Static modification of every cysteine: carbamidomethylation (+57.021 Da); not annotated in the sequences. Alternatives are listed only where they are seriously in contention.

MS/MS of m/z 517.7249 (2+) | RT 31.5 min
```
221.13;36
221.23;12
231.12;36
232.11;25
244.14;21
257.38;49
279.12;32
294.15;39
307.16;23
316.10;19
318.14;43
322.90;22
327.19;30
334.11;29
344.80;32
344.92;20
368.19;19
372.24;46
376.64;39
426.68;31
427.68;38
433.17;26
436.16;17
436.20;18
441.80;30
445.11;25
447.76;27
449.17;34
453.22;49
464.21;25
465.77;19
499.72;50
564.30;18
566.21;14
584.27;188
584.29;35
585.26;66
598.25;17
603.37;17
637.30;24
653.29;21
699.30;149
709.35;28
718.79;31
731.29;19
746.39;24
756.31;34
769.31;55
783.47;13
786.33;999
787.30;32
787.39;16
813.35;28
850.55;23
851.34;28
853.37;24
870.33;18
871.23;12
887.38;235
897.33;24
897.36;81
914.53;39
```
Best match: FTSDMFMR
P(correct): 0.99
Elemental formula: C45H67N11O13S2
Theoretical neutral mass: 1033.4361 Da
Explained intensity: 58%
Bond coverage: 5 of 7
From protein: TonB-dependent receptor (CCNA_03248, A0A0H3CB68)
Residues: 138-145
Observed mass: 1033.435 Da
Peptide ends: one end was not made by the enzyme
Order taken from the database: F6-R8
Fragment ions: 221.13 -> a2; 231.12 -> b2-H2O; 316.10 -> int(SDM-H2O); 318.14 -> b3-H2O; 334.11 -> int(SDM); 433.17 -> b4-H2O; 436.20 -> y3-NH3; 453.22 -> y3; 584.27 -> y4; 699.30 -> y5; 769.31 -> y6-NH3; 786.33 -> y6; 870.33 -> y7-NH3; 887.38 -> y7

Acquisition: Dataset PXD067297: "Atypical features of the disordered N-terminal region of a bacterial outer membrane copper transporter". The sample was prepared from Caulobacter vibrioides NA1000. Protease used: trypsin. Measured on timsTOF Pro.